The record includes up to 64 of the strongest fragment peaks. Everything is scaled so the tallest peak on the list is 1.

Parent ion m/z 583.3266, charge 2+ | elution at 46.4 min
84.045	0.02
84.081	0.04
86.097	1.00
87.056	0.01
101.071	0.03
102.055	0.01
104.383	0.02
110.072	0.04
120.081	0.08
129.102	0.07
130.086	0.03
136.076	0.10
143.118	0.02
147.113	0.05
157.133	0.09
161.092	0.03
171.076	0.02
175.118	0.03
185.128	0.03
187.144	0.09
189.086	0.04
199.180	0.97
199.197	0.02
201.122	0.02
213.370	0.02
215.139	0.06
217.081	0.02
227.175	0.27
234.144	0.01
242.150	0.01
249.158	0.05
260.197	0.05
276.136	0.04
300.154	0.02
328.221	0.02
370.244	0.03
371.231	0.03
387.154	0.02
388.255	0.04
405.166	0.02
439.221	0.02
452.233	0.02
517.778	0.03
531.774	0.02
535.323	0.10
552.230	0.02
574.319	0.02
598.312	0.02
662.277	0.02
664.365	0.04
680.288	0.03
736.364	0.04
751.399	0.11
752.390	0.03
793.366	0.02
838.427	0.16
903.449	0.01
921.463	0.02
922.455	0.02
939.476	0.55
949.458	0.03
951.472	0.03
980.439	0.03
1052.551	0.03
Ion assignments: y1 147.113 | y2 260.197 | y3 388.255 | y4 535.323 | y5 664.365 | y6 751.399 | y7 838.427 | y8 939.476 | y9 1052.551 | b2 227.175 | b3 328.221 | y1-H2O 129.102 | y1-NH3 130.086 | y3-H2O 370.244 | y3-NH3 371.231 | y8-H2O 921.463 | y8-NH3 922.455 | y9-H2O^2 517.778 | a2 199.180 | precursor-H2O^2 574.319 | TS-CO internal 161.092 | TS-H2O internal 171.076 | IT-CO internal 187.144 | TS internal 189.086 | IT internal 215.139 | SE internal 217.081 | QL internal 242.150 | FQ internal 276.136 | immonium E-H2O 84.045 | immonium K-NH3 84.081 | immonium L/I 86.097 | immonium Q 101.071 | immonium E 102.055 | immonium F 120.081
Peptide matches:
1. LITSSEFQLK, probability 0.99
Calculated monoisotopic mass: 1164.6390 Da; Mass error: -0.3 ppm; Bonds covered: 9 of 9; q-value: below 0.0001; Neutral mass: 1164.639 Da; Residues whose order the peaks leave open: none

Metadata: The analysed material came from Maribacter sp. MAR_2009_72. The sample: strain: MAR_2009_72 (DSM 29384); material: cells; medium: HaHa_100V with 0.3 g/L casamino acids; treatment: galactose; dose: 2 g/L; time: harvest at OD600 0.25. Digestion of the proteins employed trypsin. The fragmentation method was HCD, and the measurements were made on Q Exactive HF.